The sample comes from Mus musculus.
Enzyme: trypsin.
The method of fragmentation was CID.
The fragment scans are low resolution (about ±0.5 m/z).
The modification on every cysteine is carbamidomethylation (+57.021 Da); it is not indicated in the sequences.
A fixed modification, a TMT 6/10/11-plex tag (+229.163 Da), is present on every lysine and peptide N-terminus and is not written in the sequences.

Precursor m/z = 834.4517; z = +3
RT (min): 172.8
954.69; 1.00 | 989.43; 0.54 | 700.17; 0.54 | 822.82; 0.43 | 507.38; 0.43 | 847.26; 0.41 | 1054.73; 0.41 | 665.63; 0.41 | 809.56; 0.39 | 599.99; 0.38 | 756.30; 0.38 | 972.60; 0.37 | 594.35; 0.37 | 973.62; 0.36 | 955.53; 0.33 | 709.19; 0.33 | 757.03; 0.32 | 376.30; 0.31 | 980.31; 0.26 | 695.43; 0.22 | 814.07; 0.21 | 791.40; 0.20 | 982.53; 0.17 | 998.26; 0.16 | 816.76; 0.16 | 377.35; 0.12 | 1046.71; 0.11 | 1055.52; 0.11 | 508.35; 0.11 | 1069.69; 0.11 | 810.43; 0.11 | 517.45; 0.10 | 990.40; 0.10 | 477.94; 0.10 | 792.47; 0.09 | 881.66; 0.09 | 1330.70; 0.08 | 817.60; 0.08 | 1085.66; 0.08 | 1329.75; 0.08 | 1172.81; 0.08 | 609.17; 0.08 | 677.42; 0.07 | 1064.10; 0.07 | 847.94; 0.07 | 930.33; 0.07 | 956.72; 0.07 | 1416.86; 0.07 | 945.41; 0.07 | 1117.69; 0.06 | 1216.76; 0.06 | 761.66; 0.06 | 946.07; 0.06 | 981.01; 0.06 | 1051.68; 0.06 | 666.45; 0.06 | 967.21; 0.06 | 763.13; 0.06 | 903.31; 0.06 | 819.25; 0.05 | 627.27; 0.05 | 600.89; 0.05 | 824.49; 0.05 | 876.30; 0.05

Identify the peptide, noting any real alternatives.
YLDLFTSFISLYNTSMK 0.99

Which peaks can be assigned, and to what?
376.30 → y1
507.38 → y2
508.35 → y2 iso1
594.35 → y3
599.99 → b8-H2O²⁺
665.63 → b9²⁺
677.42 → y4-H2O
695.43 → y4
700.17 → b10-H2O²⁺
709.19 → b10²⁺
791.40 → y5-H2O
809.56 → y5
810.43 → y5 iso1
847.26 → b12²⁺
881.66 → b5
954.69 → b14²⁺
972.60 → y6
982.53 → b6
998.26 → b15²⁺
1051.68 → b7-H2O
1054.73 → b16-H2O²⁺
1069.69 → b7
1085.66 → y7
1216.76 → b8
1329.75 → b9
1330.70 → b9 iso1
1416.86 → b10

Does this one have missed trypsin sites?
None.

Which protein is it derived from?
ER lumen protein-retaining receptor 2 (Kdelr2, Q9CQM2), residues 48 to 64.